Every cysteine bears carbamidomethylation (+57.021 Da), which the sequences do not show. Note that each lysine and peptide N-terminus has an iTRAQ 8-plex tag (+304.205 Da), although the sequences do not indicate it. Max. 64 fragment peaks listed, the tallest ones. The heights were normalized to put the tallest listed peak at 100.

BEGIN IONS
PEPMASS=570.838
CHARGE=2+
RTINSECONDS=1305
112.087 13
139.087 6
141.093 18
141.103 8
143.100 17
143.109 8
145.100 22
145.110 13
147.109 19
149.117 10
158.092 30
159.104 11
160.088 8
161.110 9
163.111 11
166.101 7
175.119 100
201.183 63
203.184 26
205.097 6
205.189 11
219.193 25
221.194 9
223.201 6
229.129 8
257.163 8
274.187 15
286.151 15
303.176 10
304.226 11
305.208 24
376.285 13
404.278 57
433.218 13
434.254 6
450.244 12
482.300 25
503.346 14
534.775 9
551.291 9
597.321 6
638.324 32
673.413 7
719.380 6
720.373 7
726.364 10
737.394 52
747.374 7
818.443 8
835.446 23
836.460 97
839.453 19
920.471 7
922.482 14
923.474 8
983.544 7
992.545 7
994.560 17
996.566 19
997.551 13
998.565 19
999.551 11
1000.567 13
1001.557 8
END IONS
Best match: VVSTFGAR
Probability correct: 0.99
Modifications: only the fixed ones; Elemental formula: C44[13C]7H85N14[15N]O14; Calculated monoisotopic mass: 1139.6606 Da; Explained intensity: 36%; Species: Microcystis aeruginosa
Marked peaks: imm. R-NH3 at 112.087, y1-NH3 at 158.092, y1 at 175.119, y2-NH3 at 229.129, y3-NH3 at 286.151, y3 at 303.176, a1 at 376.285, b1 at 404.278, y4-NH3 at 433.218, y4 at 450.244, b2 at 503.346, y5 at 551.291, y6 at 638.324, b4-H2O at 673.413, y7-H2O at 719.380, y7-NH3 at 720.373, y7 at 737.394

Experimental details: Organism(s): Microcystis aeruginosa. Sample details: strain: FACHB-905; material: cells; medium: BG-11 with varied phosphorus; time: 7 days; mixed conditions: phosphorus 5.4 mg/L (2 replicates), 0.054 mg/L (3 replicates), 0 mg/L (3 replicates); fraction: SCX fraction 5. Proteolysis: trypsin. Setup: Q Exactive HF, HCD.